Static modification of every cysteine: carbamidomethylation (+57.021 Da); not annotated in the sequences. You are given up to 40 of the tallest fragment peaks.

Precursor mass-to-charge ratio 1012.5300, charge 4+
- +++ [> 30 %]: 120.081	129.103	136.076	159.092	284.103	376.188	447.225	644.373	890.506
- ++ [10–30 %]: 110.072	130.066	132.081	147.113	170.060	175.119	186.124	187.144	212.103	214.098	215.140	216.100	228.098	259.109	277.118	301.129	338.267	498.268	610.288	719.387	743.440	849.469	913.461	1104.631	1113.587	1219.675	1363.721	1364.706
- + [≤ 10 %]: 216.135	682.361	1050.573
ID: WNTDNTLGTEISWENKLAEGLKLTLDTIFVPNTGKK (weak)
Labelled peaks:
* 120.081 = immonium F
* 129.103 = y1-H2O
* 147.113 = y1
* 159.092 = immonium W
* 186.124 = internal GK
* 187.144 = internal TL-CO
* 212.103 = internal PN
* 215.140 = internal TL
* 216.100 = internal NT
* 284.103 = b2-NH3
* 301.129 = b2
* 498.268 = internal PNTGK
* 644.373 = y6
* 743.440 = y7
* 890.506 = y8
* 1104.631 = y10
* 1219.675 = y11

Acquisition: Source organism: Homo sapiens. The sample: material: peripheral blood mononuclear cells; treatment: inflammatory stimulation plus dexamethasone; extract: nuclear proteins; method: Q Exactive LC-MS/MS. The proteins had been digested by trypsin. Fragmentation was carried out by HCD.